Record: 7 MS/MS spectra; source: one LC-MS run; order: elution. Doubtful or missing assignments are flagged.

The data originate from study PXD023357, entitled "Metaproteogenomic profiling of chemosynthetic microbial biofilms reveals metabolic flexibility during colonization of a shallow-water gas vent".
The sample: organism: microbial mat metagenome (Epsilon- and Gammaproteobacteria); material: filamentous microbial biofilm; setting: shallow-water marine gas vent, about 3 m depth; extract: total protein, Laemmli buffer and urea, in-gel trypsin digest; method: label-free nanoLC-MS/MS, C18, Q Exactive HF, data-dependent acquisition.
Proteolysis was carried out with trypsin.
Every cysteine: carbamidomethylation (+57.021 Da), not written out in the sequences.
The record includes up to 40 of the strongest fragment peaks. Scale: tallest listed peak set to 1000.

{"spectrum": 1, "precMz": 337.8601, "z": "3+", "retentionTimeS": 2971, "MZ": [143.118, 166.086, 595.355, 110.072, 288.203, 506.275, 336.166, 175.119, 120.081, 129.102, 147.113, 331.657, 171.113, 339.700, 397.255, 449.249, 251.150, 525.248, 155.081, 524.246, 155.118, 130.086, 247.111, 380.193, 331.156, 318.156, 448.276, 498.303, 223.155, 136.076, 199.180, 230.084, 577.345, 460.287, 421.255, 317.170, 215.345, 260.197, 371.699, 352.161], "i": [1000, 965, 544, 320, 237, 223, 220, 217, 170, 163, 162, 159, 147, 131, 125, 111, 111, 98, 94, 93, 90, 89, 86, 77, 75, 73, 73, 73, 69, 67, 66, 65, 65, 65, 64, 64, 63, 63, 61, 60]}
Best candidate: GLVM(ox)PTHIK
Chance of being right: 99%
Next best: none
Calculated monoisotopic mass: 1010.5583 Da | Intensity explained: 50%
Peak labels: 110.072 [imm H], 129.102 [y1-H2O], 130.086 [y1-NH3], 143.118 [a2], 147.113 [y1], 171.113 [b2], 260.197 [y2], 318.156 [int. PTH-H2O], 336.166 [int. PTH], 339.700 [y6-CH4SO++], 371.699 [y6++], 397.255 [y3], 449.249 [int. PTHI], 498.303 [y4], 577.345 [y5-H2O], 595.355 [y5]

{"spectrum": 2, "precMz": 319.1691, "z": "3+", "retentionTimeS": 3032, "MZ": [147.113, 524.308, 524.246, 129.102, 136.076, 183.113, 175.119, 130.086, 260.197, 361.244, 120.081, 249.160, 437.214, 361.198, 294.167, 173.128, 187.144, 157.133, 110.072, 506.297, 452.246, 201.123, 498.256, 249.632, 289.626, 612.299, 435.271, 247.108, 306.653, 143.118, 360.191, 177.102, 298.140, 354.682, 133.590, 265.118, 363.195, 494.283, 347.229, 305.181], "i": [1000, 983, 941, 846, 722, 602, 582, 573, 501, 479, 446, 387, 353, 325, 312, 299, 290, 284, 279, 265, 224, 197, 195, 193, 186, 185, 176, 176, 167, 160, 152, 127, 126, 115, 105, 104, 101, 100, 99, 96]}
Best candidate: unassigned

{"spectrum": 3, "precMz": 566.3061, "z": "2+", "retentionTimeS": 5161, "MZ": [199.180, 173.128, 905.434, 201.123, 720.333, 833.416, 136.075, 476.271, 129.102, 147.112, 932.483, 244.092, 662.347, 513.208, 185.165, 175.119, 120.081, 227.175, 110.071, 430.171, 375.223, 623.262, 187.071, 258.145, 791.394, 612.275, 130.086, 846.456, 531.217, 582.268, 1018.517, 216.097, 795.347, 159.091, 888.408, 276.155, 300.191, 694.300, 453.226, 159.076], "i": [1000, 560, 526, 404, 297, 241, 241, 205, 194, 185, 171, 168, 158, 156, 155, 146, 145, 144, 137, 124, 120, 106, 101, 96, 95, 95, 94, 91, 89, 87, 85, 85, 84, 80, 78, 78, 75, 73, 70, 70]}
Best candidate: LINEWTVEK
Chance of being right: 99%
Next best: none
Calculated monoisotopic mass: 1130.5972 Da | Intensity explained: 65%
Peak labels: 129.102 [y1-H2O], 130.086 [y1-NH3], 147.112 [y1], 159.091 [imm W], 173.128 [int. TV-CO], 199.180 [a2], 201.123 [int. TV], 216.097 [int. NE-CO], 227.175 [b2], 244.092 [int. NE], 258.145 [y2-H2O], 276.155 [y2], 375.223 [y3], 430.171 [int. NEW], 453.226 [y7++], 476.271 [y4], 531.217 [int. NEWT], 662.347 [y5], 791.394 [y6], 888.408 [y7-NH3], 905.434 [y7], 1018.517 [y8]

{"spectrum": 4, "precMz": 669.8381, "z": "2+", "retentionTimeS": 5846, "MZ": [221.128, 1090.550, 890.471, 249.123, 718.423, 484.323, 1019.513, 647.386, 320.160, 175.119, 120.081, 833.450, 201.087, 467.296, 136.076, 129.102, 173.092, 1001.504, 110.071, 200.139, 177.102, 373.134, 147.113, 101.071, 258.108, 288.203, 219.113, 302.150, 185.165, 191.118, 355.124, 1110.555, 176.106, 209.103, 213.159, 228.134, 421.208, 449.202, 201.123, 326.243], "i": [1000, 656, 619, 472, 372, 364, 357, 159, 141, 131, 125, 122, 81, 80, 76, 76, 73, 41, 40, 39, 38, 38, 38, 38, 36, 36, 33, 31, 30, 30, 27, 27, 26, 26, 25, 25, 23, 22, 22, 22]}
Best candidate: unknown

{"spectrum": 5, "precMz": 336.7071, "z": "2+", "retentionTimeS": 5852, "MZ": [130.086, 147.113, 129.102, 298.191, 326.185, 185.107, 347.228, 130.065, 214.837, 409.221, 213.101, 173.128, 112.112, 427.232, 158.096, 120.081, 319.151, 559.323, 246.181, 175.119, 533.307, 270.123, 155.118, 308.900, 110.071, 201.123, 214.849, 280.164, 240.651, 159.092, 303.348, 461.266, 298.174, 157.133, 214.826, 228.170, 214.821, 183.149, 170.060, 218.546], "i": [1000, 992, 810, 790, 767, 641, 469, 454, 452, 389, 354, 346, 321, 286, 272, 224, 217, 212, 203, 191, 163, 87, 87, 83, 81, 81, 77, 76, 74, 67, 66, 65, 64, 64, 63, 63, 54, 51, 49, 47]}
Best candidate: unassigned

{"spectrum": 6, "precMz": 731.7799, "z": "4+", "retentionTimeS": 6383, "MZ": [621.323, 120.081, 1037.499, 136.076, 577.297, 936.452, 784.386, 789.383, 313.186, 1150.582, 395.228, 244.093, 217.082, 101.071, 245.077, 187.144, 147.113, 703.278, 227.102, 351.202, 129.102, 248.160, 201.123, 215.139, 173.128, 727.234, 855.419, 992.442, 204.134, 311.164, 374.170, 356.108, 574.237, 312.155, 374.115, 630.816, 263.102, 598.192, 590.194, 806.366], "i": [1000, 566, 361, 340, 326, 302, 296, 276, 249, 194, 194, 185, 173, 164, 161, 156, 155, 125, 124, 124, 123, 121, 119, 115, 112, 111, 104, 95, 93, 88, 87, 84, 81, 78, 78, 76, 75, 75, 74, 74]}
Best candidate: unidentified

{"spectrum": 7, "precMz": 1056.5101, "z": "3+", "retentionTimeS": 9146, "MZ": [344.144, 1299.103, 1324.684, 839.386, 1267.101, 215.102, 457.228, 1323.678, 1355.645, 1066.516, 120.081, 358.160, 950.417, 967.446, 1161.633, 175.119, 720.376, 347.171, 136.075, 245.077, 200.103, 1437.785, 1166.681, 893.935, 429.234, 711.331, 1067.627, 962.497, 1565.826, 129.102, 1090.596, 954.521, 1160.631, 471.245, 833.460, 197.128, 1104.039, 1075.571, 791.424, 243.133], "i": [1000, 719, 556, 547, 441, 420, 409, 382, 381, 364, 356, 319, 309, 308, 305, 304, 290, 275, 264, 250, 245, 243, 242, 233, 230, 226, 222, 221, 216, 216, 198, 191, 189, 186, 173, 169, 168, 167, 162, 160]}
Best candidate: unidentified